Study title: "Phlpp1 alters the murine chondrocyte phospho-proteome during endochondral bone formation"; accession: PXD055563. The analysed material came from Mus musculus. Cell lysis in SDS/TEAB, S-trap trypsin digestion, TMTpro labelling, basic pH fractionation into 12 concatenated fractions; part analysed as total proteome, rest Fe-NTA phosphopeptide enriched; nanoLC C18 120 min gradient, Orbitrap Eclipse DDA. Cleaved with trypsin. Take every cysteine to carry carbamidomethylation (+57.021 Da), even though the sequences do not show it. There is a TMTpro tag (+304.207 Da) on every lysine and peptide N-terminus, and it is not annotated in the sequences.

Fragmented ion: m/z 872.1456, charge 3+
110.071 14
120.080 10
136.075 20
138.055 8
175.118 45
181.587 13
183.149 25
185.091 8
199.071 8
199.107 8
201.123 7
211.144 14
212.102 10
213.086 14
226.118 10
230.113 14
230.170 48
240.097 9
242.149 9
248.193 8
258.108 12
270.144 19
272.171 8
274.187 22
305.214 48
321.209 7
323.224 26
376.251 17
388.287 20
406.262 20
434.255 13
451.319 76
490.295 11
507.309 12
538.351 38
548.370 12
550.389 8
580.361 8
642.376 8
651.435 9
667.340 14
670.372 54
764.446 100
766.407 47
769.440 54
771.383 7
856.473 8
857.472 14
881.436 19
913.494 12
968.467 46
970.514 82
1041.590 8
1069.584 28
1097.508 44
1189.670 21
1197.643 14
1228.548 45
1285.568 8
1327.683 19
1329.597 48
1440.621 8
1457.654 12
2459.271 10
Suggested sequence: TTYVSGGVQEVPLSQPESK, 0.99
Chemical formula: C103[13C]14H190N24[15N]4O38
Monoisotopic mass: 2613.4147 Da
Precursor error: +0.1 ppm
Bonds covered: 13 of 18
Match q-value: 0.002
Peaks accounted for: 136.075 -> Y immonium, 305.214 -> intact tag, 406.262 -> b1, 451.319 -> y1, 507.309 -> b2, 538.351 -> y2, 642.376 -> a3, 670.372 -> b3, 764.446 -> y4, 769.440 -> b4, 856.473 -> b5, 913.494 -> b6, 970.514 -> b7, 1041.590 -> a8, 1069.584 -> b8, 1189.670 -> y8, 1197.643 -> b9